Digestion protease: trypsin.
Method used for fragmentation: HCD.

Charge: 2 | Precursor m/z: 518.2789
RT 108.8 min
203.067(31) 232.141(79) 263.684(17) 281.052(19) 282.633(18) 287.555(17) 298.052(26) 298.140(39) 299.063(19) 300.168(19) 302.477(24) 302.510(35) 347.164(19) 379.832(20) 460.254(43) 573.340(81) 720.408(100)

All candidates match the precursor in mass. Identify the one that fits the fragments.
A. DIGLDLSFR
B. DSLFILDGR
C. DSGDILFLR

B (DSLFILDGR). b and y ions matched to peaks: 0 for A, 6 for B and 1 for C.

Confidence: 0.99
Identified fragments: 203.067 = b2, 232.141 = y2, 298.140 = b3-18, 347.164 = y3, 460.254 = y4, 573.340 = y5, 720.408 = y6